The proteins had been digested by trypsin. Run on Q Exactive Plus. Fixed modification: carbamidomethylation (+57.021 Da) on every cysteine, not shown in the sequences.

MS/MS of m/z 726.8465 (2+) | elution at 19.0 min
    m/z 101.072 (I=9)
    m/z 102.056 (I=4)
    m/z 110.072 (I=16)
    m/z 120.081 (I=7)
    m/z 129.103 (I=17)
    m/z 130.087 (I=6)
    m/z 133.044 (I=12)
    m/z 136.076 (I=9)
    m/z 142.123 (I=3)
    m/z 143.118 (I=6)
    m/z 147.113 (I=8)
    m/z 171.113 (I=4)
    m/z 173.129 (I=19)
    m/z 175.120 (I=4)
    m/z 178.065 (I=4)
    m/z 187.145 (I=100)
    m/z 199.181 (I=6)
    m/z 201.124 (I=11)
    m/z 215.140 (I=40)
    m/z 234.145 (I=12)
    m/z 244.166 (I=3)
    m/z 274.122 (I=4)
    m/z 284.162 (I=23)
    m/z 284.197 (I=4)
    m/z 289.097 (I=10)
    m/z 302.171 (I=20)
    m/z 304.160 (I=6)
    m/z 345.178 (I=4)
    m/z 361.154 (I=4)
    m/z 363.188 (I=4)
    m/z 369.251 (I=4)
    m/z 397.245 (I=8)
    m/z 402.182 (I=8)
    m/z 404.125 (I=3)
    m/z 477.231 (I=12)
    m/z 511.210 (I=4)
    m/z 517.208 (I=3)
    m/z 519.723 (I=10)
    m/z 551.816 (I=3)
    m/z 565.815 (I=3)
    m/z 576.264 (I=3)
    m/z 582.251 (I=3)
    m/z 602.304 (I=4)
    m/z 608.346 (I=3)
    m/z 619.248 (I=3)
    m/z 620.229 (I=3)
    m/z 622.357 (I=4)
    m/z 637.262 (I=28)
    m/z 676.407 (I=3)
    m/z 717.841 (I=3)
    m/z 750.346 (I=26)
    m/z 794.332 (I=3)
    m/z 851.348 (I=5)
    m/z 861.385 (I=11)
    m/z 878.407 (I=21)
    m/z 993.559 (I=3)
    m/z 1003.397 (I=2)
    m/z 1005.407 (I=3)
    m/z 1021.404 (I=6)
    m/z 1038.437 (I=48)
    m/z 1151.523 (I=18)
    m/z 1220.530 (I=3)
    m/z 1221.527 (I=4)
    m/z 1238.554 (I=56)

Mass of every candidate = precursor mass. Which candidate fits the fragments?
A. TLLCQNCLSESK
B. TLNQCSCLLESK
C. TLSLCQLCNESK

Candidate C, TLSLCQLCNESK. b and y ion matches: 5 for A, 5 for B and 14 for C.

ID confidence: confident, 99%
Fragment annotation: 147.113 y1; 234.145 y2; 363.188 y3; 477.231 y4; 637.262 y5; 750.346 y6; 878.407 y7; 1038.437 y8; 519.723 y8^2+; 1151.523 y9; 576.264 y9^2+; 1238.554 y10; 215.140 b2; 302.171 b3; 129.103 y1-H2O; 130.087 y1-NH3; 345.178 y3-H2O; 619.248 y5-H2O; 861.385 y7-NH3; 1021.404 y8-NH3; 511.210 y8-NH3^2+; 1221.527 y10-NH3; 284.162 b3-H2O; 397.245 b4-H2O; 187.145 a2; 717.841 p-H2O^2+; 173.129 internal-LS-CO; 201.124 internal-LS; 274.122 internal-LC; 289.097 internal-CQ; 361.154 internal-SLC; 402.182 internal-LCQ; 404.125 internal-CNE; 517.208 internal-LCNE; 101.072 imm(Q); 102.056 imm(E); 133.044 imm(C(cam))